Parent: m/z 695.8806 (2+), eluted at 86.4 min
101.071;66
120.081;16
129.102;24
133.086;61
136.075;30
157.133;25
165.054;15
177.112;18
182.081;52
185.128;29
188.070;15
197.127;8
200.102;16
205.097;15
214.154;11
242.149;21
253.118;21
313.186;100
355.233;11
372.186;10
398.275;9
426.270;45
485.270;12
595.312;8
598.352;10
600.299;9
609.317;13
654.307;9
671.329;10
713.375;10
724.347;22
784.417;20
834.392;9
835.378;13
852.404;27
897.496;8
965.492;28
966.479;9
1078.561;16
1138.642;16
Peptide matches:
1. LAQLIQDKLDAY (confidence 0.99)
Molecular formula: C63H103N15O20; Mass error: -2.7 ppm; Bonds covered: 8 of 11; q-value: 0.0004; Measured neutral mass: 1389.747 Da; Order not fixed by the main ion series: L1-A2, K8-D10
Fragment annotation:
101.071;66 = imm Q
120.081;16 = none
129.102;24 = none
133.086;61 = none
136.075;30 = imm Y
157.133;25 = a2
165.054;15 = none
177.112;18 = none
182.081;52 = y1
185.128;29 = b2
188.070;15 = none
197.127;8 = none
200.102;16 = internal-AQ
205.097;15 = none
214.154;11 = internal-QL-CO
242.149;21 = internal-QL
253.118;21 = y2
313.186;100 = b3
355.233;11 = internal-QLI
372.186;10 = internal-QDK
398.275;9 = a4
426.270;45 = b4
485.270;12 = internal-IQDK
595.312;8 = y10-NH3 2+
598.352;10 = none
600.299;9 = none
609.317;13 = y5
654.307;9 = none
671.329;10 = none
713.375;10 = none
724.347;22 = y6
784.417;20 = none
834.392;9 = y7-H2O
835.378;13 = y7-NH3
852.404;27 = y7
897.496;8 = none
965.492;28 = y8
966.479;9 = none
1078.561;16 = none
1138.642;16 = b10

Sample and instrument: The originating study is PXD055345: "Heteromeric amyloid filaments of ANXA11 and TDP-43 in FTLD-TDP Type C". The sample originates from Homo sapiens. The sample: material: prefrontal cortex, sarkosyl-insoluble filament extract; clinical group: FTLD-TDP type C; extract: sarkosyl-insoluble, chymotrypsin digest; fraction: 5. The peptides result from digestion with chymotrypsin. How were the spectra acquired? On Q Exactive Plus, using HCD.